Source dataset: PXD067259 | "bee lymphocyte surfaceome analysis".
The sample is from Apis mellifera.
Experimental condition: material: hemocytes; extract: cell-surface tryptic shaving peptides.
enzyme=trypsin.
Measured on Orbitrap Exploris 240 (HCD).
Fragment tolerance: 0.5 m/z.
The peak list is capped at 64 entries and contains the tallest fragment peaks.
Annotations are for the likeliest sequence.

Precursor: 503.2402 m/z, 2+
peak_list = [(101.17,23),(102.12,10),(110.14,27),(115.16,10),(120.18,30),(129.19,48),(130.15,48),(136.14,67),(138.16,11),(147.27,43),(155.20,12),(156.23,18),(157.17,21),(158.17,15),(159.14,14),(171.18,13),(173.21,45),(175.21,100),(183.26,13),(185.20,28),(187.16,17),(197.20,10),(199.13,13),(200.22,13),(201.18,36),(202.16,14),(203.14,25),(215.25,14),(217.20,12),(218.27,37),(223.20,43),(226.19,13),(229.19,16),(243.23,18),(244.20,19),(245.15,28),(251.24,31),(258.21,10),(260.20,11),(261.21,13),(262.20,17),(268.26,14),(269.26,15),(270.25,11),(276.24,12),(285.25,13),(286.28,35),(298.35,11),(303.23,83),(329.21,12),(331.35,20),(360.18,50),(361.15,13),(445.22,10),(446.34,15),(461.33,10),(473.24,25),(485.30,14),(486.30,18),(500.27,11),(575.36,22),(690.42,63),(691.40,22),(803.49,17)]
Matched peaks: 129.19 -> y1-H2O+ | 130.15 -> y1-NH3+ | 147.27 -> y1+ | 175.21 -> a2+ | 185.20 -> b2-H2O+ | 200.22 -> y2-H2O+ | 201.18 -> y2-NH3+ | 203.14 -> b2+ | 218.27 -> y2+ | 331.35 -> y3+ | 446.34 -> y4+ | 575.36 -> y5+ | 690.42 -> y6+ | 691.40 -> y6+ 13C | 803.49 -> y7+
Matches:
1. DSIDEDIAK: secure, 99%
Calculated mass: 1004.4662 Da
Error: -0.4 ppm
Bonds covered: 7 of 8
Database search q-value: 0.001
From protein: Calnexin isoform X1 (552528, A0A7M7GL57)
Residues: 71-79
Measured neutral mass: 1004.466 Da
Order not fixed by the main ion series: D1-S2